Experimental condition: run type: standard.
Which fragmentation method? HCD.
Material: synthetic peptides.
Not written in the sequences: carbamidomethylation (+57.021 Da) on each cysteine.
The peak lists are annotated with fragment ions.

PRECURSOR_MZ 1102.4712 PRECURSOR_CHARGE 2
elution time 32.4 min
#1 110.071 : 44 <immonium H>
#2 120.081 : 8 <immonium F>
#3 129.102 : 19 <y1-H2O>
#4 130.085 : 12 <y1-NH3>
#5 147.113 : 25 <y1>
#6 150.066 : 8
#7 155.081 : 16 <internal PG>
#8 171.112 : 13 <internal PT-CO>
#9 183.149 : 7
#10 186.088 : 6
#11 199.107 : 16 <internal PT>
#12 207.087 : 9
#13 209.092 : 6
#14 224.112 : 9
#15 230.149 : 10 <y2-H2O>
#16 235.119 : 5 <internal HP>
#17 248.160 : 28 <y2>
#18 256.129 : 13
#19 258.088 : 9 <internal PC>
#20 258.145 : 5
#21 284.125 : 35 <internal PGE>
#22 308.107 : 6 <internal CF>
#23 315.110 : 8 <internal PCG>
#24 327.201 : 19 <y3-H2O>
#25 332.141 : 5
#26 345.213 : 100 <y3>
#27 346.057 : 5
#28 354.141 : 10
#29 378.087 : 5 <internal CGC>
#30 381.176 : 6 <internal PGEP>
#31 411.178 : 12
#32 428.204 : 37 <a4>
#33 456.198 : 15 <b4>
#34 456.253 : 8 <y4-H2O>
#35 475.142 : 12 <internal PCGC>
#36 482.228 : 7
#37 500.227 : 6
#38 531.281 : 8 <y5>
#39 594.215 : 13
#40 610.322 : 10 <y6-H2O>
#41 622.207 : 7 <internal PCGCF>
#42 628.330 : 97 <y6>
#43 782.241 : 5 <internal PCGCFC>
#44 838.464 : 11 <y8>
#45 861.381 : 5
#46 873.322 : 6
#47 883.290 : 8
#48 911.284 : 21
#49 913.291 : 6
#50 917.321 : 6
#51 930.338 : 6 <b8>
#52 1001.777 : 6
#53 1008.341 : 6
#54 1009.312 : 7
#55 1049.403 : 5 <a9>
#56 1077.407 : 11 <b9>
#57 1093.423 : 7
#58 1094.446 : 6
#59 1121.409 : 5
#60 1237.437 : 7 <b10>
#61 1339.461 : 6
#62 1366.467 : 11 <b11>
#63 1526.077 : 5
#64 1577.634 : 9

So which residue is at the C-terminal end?
Lysine, symbol K.

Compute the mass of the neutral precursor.
The value is 2202.928 Da, the product of (m/z − 1.00728) and 2.

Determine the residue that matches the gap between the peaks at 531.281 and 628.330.
Observed difference: 97.049. Matching residue: proline (P). Residue mass: 97.053.

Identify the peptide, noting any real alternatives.
GFNHPCGCFCEPLPGEPTK
Match confidence: 0.99